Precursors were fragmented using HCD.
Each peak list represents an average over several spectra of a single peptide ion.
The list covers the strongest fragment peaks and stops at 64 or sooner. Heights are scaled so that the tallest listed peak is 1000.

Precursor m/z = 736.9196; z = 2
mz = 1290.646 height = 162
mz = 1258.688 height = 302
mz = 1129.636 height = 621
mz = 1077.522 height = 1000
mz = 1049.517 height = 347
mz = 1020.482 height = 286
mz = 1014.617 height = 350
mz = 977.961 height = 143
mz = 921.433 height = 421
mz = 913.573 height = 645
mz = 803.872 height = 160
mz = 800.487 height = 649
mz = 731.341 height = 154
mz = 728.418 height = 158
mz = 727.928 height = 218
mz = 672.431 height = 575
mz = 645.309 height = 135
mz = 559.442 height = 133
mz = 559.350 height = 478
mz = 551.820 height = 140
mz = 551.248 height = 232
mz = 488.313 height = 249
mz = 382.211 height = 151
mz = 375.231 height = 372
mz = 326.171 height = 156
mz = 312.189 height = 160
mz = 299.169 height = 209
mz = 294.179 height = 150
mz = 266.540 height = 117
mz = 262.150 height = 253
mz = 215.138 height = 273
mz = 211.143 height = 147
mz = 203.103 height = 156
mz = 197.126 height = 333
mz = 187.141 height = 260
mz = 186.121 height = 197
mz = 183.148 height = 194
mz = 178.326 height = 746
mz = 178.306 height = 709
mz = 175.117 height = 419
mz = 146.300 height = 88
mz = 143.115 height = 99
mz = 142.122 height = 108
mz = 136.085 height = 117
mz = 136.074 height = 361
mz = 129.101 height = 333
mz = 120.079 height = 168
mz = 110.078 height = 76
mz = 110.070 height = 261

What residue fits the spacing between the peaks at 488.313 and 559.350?
They sit 71.037 apart, and that matches alanine (A) (residue mass 71.037).

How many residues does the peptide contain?
13 residues in total.

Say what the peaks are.
y1 at 175.12, y2 at 262.15, y3 at 375.23, y4 at 488.31, y5 at 559.35, y6 at 672.43, y7 at 800.49, y8 at 913.57, y9 at 1014.62, y10 at 1129.64, y11 at 1258.69, b2 at 215.14, b2-H2O at 197.13, b3-H2O at 326.17, a2 at 187.14

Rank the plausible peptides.
LTEN(+0.98)TLQLAIISR (0.99)

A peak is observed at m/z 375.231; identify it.
Identity of m/z 375.231: y3 - the last 3 residues (ISR), charge 1+.